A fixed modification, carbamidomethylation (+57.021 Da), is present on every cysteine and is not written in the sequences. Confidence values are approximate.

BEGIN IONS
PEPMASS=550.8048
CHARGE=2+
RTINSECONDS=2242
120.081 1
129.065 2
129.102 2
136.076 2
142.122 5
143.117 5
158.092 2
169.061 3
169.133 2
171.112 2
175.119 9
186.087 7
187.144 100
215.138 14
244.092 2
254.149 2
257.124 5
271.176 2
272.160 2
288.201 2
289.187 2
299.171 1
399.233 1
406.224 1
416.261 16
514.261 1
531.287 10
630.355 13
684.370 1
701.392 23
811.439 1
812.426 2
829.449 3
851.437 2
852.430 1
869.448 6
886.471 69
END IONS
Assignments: 143.117 int(IG-CO) | 158.092 y1-NH3 | 171.112 int(IG) | 175.119 y1 | 186.087 int(GQ) | 187.144 a2 | 215.138 b2 | 244.092 int(DQ) | 254.149 b3-H2O | 257.124 int(GQA) | 271.176 y2-NH3 | 272.160 b3 | 288.201 y2 | 299.171 int(IGQ) | 399.233 y3-NH3 | 406.224 y7-H2O²⁺ | 416.261 y3 | 514.261 y4-NH3 | 531.287 y4 | 630.355 y5 | 684.370 y6-NH3 | 701.392 y6 | 811.439 y7-H2O | 812.426 y7-NH3 | 829.449 y7 | 869.448 y8-NH3 | 886.471 y8
Proposed sequence: TIGQAVDQIR
Estimated confidence: 99%
Precursor error: -3.2 ppm
Bonds covered: 8 of 9
Organism: Mus musculus

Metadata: organism=Mus musculus. Sample conditions: material: male germ cells; time: round spermatids; fraction: fraction 1. Digestion enzyme: trypsin. Mass spectrometer Q Exactive HF, fragmentation HCD.